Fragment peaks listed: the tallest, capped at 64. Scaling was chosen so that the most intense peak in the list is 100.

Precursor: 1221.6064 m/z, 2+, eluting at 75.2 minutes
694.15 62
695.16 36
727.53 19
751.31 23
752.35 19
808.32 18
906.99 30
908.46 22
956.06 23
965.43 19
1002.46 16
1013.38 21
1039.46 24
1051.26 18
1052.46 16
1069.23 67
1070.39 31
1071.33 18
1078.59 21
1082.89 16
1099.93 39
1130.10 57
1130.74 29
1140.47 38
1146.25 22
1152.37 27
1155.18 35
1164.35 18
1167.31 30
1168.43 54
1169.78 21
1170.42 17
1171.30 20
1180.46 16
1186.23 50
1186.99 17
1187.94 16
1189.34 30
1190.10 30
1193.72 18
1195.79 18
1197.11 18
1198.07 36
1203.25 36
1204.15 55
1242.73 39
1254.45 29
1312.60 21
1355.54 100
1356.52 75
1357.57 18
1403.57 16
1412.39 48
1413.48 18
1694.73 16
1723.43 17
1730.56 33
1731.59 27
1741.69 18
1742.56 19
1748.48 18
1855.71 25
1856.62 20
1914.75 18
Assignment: [Carbamidomethyl]-SVTELNGDTITNTMTLGDIVYK (outside chance)
Peak labels:
694.15 62 y6
695.16 36 y6 13C
727.53 19 ?
751.31 23 ?
752.35 19 ?
808.32 18 ?
906.99 30 ?
908.46 22 y8
956.06 23 ?
965.43 19 ?
1002.46 16 ?
1013.38 21 ?
1039.46 24 y9
1051.26 18 ?
1052.46 16 ?
1069.23 67 ?
1070.39 31 ?
1071.33 18 ?
1078.59 21 ?
1082.89 16 ?
1099.93 39 y20^2
1130.10 57 ?
1130.74 29 ?
1140.47 38 y10
1146.25 22 ?
1152.37 27 ?
1155.18 35 ?
1164.35 18 ?
1167.31 30 ?
1168.43 54 ?
1169.78 21 ?
1170.42 17 b11-18
1171.30 20 b11-17
1180.46 16 ?
1186.23 50 ?
1186.99 17 ?
1187.94 16 ?
1189.34 30 ?
1190.10 30 ?
1193.72 18 ?
1195.79 18 ?
1197.11 18 ?
1198.07 36 ?
1203.25 36 ?
1204.15 55 ?
1242.73 39 ?
1254.45 29 y11
1312.60 21 ?
1355.54 100 y12
1356.52 75 y12 13C
1357.57 18 ?
1403.57 16 b13
1412.39 48 ?
1413.48 18 ?
1694.73 16 ?
1723.43 17 ?
1730.56 33 ?
1731.59 27 ?
1741.69 18 y16
1742.56 19 y16 13C
1748.48 18 ?
1855.71 25 y17
1856.62 20 y17 13C
1914.75 18 ?

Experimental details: Recorded for this sample: material: liver. The sample was digested using trypsin. Fragmentation technique: CID. Low-resolution MS/MS; allow 0.5 m/z on fragment masses.